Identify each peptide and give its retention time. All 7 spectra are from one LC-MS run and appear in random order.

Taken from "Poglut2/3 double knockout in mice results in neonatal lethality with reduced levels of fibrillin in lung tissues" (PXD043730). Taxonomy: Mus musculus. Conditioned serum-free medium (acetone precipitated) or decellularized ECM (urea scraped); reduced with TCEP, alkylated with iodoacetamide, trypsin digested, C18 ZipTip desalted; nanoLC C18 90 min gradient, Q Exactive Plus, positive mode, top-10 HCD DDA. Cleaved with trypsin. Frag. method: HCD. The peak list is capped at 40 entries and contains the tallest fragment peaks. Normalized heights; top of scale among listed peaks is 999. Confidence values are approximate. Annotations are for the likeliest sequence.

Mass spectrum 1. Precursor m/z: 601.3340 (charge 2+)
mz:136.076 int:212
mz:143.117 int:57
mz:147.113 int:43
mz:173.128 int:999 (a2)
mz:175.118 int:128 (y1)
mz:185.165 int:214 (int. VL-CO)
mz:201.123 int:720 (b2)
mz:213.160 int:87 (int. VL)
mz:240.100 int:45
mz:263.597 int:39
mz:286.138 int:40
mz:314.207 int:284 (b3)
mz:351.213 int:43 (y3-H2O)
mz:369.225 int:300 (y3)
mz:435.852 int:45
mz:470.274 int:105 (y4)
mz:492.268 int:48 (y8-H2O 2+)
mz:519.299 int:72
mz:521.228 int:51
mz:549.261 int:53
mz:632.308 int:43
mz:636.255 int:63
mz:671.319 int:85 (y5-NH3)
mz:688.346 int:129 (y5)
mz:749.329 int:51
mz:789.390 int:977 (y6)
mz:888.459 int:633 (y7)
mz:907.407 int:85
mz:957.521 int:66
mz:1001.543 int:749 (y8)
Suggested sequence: TVLVTW[Dioxidation]TPPR
Estimated probability: 0.90
Eluted at 56.5 min

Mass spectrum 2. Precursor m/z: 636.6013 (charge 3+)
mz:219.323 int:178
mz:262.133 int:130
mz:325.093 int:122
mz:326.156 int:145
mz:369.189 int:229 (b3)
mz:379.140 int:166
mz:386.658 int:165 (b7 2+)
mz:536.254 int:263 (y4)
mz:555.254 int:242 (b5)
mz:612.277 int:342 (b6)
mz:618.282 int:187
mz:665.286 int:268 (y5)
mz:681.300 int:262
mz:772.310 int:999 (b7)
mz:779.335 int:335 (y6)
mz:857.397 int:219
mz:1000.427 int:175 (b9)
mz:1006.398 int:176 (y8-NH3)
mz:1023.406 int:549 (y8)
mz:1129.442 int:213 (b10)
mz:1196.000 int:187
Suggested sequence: RPDGEGC[Carbamidomethyl]IDENEC[Carbamidomethyl]QTK
Estimated probability: 0.99
Eluted at 26.9 min

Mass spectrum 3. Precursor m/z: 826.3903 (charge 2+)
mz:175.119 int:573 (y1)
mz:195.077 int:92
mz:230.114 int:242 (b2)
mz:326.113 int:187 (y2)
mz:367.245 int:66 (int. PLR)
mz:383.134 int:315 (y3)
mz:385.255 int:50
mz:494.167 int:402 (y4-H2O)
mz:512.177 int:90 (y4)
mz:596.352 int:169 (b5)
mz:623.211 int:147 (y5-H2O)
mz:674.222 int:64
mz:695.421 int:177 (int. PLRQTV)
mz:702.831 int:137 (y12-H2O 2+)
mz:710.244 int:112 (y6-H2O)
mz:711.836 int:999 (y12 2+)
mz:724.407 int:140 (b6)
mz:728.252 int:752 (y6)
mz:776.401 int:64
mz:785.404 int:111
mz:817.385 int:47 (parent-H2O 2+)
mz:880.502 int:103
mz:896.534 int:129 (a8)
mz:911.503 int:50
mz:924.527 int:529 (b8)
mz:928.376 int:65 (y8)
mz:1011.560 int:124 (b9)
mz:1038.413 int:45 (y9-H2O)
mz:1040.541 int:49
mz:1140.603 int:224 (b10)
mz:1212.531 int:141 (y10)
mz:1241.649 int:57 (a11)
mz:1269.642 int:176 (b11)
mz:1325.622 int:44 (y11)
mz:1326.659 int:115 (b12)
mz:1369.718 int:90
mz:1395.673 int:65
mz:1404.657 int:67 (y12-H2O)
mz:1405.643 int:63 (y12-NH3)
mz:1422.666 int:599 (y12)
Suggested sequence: TQPLRQTVSEEGC[Trioxidation]R
Estimated probability: 0.90
Eluted at 31.7 min

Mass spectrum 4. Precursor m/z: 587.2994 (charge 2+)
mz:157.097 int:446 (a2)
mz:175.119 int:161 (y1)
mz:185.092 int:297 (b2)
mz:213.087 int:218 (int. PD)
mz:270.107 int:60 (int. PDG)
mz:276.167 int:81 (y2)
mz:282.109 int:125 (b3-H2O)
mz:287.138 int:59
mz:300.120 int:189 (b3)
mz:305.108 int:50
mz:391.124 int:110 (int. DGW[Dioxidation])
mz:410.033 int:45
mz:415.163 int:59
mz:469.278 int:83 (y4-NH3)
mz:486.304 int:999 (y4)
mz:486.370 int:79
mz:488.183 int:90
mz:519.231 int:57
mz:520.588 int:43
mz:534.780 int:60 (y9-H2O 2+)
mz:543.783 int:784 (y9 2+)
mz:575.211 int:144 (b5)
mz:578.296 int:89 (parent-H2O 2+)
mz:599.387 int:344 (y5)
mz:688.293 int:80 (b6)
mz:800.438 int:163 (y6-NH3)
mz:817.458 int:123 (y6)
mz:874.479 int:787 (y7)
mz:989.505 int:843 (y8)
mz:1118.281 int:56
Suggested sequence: SPDGW[Dioxidation]LPLTR
Estimated probability: 0.90
Eluted at 57.9 min

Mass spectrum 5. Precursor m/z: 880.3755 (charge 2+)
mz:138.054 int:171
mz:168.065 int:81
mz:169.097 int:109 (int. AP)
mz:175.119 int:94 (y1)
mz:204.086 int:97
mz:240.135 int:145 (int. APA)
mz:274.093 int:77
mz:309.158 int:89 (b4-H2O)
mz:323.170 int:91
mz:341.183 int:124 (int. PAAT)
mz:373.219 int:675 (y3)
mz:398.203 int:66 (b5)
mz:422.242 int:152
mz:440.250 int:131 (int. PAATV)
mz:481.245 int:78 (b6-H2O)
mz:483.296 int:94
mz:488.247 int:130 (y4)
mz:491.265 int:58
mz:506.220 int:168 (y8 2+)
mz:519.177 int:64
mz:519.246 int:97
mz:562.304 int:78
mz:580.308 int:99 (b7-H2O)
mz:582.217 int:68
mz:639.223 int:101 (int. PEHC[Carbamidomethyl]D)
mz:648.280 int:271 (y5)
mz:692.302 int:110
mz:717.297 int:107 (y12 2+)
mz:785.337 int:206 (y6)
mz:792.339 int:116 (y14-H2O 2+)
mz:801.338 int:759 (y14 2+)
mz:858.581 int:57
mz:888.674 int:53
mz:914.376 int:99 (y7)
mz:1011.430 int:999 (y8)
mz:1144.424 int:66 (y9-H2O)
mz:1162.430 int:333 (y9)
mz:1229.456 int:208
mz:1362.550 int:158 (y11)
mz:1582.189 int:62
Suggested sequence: SAPAATVC[Trioxidation]PEHC[Carbamidomethyl]DPTR
Estimated probability: 0.90
Eluted at 36.7 min

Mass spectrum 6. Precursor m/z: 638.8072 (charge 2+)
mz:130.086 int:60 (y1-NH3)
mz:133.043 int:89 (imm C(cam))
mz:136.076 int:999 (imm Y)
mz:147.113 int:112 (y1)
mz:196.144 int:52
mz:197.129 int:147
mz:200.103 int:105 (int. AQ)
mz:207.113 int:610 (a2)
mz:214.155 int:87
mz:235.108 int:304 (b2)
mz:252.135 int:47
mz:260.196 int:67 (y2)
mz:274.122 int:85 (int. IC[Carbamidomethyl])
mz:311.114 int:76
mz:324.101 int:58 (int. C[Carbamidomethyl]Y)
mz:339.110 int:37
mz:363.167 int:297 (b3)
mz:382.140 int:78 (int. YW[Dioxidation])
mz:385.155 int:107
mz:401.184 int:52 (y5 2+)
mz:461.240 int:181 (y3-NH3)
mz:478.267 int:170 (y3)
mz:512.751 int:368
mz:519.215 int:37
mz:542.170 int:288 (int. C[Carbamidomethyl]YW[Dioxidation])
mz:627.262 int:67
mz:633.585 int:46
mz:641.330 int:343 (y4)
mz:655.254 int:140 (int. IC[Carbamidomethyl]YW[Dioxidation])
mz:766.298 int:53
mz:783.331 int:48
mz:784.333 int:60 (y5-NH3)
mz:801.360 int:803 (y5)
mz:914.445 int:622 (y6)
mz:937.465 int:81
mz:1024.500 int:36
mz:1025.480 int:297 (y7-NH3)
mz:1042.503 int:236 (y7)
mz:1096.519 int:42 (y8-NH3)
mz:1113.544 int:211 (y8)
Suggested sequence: YAQIC[Carbamidomethyl]YW[Dioxidation]IK
Estimated probability: 0.90
Eluted at 59.6 min

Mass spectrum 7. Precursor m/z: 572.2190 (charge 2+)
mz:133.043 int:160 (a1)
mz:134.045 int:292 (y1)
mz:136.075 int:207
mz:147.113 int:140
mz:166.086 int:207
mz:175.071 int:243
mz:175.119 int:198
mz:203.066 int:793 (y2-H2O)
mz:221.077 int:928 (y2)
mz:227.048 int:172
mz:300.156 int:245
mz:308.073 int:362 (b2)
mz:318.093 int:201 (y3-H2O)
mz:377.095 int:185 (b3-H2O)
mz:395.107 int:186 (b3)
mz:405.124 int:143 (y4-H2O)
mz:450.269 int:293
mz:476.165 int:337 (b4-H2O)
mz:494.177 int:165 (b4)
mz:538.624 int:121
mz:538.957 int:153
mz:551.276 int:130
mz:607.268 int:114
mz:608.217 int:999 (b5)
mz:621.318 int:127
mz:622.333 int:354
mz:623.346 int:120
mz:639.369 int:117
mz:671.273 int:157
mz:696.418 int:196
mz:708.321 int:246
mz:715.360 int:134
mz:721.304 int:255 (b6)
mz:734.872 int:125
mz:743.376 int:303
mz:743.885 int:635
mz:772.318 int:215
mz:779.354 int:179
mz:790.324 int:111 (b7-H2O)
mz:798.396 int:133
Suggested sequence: C[Carbamidomethyl]M[Oxidation]SVNLSDSD
Estimated probability: 0.99
Eluted at 35.2 min